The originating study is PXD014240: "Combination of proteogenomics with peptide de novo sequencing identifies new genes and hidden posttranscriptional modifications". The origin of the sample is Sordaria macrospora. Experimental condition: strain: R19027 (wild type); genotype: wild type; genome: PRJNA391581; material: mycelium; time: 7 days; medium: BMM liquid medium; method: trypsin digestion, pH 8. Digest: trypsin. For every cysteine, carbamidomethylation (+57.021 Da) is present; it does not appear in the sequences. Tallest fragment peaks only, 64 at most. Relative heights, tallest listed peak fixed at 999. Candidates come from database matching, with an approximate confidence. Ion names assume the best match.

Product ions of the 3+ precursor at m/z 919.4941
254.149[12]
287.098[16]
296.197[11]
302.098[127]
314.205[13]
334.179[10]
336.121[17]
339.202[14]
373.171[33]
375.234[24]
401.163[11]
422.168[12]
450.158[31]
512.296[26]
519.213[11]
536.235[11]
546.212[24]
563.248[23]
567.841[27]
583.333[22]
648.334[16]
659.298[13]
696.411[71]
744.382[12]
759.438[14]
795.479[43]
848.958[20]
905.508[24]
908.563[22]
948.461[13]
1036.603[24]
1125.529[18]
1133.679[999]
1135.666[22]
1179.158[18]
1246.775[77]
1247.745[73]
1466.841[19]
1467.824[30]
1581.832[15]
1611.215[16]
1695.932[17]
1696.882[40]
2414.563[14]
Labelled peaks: {"375.234": "y3", "512.296": "y4", "583.333": "y5", "696.411": "y6", "795.479": "y7", "908.563": "y8", "1133.679": "y11", "1246.775": "y12", "1466.841": "y14", "1695.932": "y16", "302.098": "b3", "401.163": "b4", "948.461": "b9", "546.212": "b5-H2O", "373.171": "a4", "287.098": "int NDG", "296.197": "int SLL-H2O", "314.205": "int SLL", "336.121": "int DGY", "339.202": "int LPGA", "450.158": "int NDGY"}
Top candidate: GEDVYASLLLNDGYLPGALVLAHSLR, probability 0.99
Precursor error: +2.2 ppm | Explained intensity: 77% | Bonds covered: 13 of 25 | Precursor neutral mass: 2755.460 Da | Residues whose order the peaks leave open: G1-D3, Y5-L9, N11-D12, G13-Y14, P16-A18, S24-R26